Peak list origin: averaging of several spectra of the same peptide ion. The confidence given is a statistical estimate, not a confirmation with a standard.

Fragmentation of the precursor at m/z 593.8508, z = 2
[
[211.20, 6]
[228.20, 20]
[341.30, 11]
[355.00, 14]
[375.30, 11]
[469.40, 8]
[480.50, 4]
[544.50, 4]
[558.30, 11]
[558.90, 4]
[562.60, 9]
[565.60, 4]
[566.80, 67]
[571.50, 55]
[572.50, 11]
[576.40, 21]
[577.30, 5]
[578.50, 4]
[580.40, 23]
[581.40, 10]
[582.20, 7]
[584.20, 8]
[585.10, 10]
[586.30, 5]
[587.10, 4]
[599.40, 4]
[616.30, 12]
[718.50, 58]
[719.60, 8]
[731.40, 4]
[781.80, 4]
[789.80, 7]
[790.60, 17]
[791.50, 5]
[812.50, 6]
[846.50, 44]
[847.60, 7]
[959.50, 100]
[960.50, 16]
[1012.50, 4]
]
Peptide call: VQLQFPVSIR
Estimated probability: 99%
Formula: C55H91N15O14
Monoisotopic mass: 1185.6870 Da
Protein: Vacuolar membrane protein pep3 (pep3, O74925)
Residues the ladder does not order: P6-V7, S8-I9
Assignments:
- 375.30: y3 +SIR
- 571.50: y5 +PV
- 718.50: y6 +F
- 846.50: y7 +Q
- 959.50: y8 +L
- 480.50: y8 2+
- 544.50: y9 2+ +Q
- 228.20: b2 +VQ
- 341.30: b3 +L
- 469.40: b4 +Q
- 616.30: b5 +F
- 812.50: b7 +PV
- 1012.50: b9 +SI
- 211.20: b2-NH3
- 599.40: b5-NH3
- 585.10: parent-H2O 2+
- 572.50: y5 M+1
- 719.60: y6 M+1
- 847.60: y7 M+1
- 960.50: y8 M+1

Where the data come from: The sample derives from Schizosaccharomyces pombe. The spectra were recorded with CID fragmentation. Fragments were measured at unit resolution, so match them within 0.5 m/z.